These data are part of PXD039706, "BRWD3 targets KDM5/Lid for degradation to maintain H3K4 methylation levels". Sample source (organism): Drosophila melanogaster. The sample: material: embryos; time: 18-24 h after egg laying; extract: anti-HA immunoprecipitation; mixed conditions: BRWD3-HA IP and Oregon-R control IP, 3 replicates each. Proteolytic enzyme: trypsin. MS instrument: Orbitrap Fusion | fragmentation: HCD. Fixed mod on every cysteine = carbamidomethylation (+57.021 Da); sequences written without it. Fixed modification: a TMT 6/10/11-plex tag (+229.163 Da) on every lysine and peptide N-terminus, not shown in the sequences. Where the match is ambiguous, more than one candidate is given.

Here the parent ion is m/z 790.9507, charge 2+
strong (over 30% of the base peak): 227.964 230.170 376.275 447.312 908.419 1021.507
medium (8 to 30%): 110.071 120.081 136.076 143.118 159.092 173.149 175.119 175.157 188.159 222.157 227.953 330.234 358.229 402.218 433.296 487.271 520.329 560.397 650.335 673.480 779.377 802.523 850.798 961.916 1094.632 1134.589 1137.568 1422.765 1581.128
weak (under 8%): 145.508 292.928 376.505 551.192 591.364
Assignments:
y1+	376.275
y2+	447.312
y3+	560.397
y4+	673.480
y5+	802.523
y7+	1094.632
b1+	358.229
b2+	487.271
b3+	650.335
b4+	779.377
b5+	908.419
b6+	1021.507
b7+	1134.589
a1+	330.234
imm Y	136.076
whole tag	230.170
Peptide: QEYEQ[+0.9840]LIAK
ID confidence: very high
Modified residues: deamidation on Q5; Formula: C66[13C]8H119N13[15N]2O22; Monoisotopic mass: 1579.8863 Da; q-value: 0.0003; Protein match: Keratin, type I cytoskeletal 9 (KRT9, P35527); Neutral mass: 1579.887 Da; Residues the ladder does not order: none